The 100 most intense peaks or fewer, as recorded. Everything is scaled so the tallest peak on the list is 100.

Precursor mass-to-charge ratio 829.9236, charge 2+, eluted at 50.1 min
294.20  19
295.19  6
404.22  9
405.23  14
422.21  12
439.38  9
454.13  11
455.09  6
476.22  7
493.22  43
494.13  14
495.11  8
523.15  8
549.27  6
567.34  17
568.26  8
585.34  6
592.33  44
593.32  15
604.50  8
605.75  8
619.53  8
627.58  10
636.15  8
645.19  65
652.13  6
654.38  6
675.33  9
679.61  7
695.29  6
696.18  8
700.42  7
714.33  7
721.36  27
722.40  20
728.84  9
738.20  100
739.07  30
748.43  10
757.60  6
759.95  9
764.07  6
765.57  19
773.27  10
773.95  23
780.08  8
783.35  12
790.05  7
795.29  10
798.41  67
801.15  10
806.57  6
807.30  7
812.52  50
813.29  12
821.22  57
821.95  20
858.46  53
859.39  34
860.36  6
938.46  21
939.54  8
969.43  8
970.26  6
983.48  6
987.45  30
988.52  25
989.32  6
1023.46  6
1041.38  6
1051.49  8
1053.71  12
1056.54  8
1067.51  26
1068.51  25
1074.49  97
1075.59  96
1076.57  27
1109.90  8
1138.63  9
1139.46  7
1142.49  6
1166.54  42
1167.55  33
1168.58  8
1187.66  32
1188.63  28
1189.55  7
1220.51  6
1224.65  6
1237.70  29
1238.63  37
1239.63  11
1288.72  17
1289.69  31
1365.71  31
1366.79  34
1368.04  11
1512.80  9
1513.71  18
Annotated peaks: [(294.20, "y2 +FK"), (422.21, "y3 +Q"), (493.22, "y4 +A"), (592.33, "y5 +V"), (721.36, "y6 +E"), (858.46, "y7 +H"), (987.45, "y8 +E"), (1074.49, "y9 +S"), (1187.66, "y10 +L"), (1288.72, "y11 +T"), (645.19, "y11++"), (738.20, "y13++ +GE"), (585.34, "b6"), (938.46, "b9 +SEH"), (1067.51, "b10 +E"), (1166.54, "b11 +V"), (1237.70, "b12 +A"), (1365.71, "b13 +Q"), (1512.80, "b14 +F"), (404.22, "y3-H2O"), (405.23, "y3-NH3"), (476.22, "y4-NH3"), (969.43, "y8-H2O"), (1056.54, "y9-H2O"), (454.13, "b5-H2O"), (567.34, "b6-H2O"), (654.38, "b7-H2O"), (783.35, "b8-H2O"), (821.22, "precursor-H2O++"), (494.13, "y4 isotope"), (568.26, "b6-H2O isotope"), (593.32, "y5 isotope"), (859.39, "y7 isotope"), (939.54, "b9 isotope"), (970.26, "y8-H2O isotope"), (1167.55, "b11 isotope"), (1188.63, "y10 isotope")]
What it could be:
- LAGETLSEHEVAQFK, 99%
Modified residues: none
Calculated mass: 1657.8312 Da
Error: +0.9 ppm
Intensity explained: 53%
Backbone bonds with an ion: 12 of 14
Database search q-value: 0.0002
Protein: Uronate isomerase (uxaC, Q8XAI7)
Location: 262-276
Protein's organism: Escherichia coli
Neutral mass: 1657.833 Da
Stretches of unproven order: L1-A2, G3-E4

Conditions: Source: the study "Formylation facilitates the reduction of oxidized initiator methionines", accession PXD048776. The biological material was derived from Escherichia coli. Sample details: method: C18 nanoLC, Orbitrap Fusion Lumos, positive mode, DDA CID. Proteins were proteolysed with trypsin. Fragmented by CID. Expect fragment mass errors of up to 0.5 m/z.